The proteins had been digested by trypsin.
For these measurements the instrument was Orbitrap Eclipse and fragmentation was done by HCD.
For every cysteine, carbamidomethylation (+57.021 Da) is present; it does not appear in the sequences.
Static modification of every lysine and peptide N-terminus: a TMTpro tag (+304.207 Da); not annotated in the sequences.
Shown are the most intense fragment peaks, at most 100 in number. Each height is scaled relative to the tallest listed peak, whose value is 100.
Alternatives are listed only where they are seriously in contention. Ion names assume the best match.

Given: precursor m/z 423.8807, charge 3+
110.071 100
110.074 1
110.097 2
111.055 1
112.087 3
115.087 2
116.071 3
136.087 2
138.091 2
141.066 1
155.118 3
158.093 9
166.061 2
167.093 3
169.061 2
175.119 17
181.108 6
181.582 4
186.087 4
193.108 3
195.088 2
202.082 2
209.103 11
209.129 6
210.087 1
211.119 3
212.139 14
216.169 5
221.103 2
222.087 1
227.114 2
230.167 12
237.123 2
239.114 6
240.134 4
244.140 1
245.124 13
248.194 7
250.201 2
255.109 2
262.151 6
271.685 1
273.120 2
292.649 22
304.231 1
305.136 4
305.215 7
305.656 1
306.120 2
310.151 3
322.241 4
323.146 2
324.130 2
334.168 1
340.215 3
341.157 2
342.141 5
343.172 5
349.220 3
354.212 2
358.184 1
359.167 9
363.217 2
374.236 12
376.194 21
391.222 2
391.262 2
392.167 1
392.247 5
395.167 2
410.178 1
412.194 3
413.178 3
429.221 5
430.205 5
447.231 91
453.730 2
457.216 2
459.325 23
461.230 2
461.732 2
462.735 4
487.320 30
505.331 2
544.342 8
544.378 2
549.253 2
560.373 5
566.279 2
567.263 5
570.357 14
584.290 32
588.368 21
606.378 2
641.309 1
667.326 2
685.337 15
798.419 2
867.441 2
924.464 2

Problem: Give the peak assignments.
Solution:
110.071 Imm-H
447.231 y4
584.290 y5
487.320 b2-H3PO4
292.649 y5++
376.194 y3
588.368 b3-H3PO4
175.119 y1
685.337 y6
245.124 y2-NH3
209.103 HA internal
158.093 y1-NH3
359.167 y3-NH3
305.215 cleaved tag
239.114 TH internal
262.151 y2
181.108 HA-CO internal
343.172 y6++
567.263 y5-NH3
429.221 y4-H2O
430.205 y4-NH3
186.087 AN internal
112.087 Imm-R-NH3
211.119 TH-CO internal
310.151 THA internal
667.326 y6-H2O
363.217 b4-H3PO4++
273.120 ANS internal
323.146 HAN internal
221.103 TH-H2O internal
391.222 p-H3PO4+++
202.082 NS internal
566.279 y5-H2O
255.109 ANS-H2O internal
798.419 y7
334.168 y6-H2O++
244.140 y2-H2O
410.178 HANS internal
358.184 y3-H2O

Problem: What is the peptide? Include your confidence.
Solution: S(ph)LTHANSR
Confidence: highly likely, 85%
Other possibilities: SLT(ph)HANSR [less likely, 15%]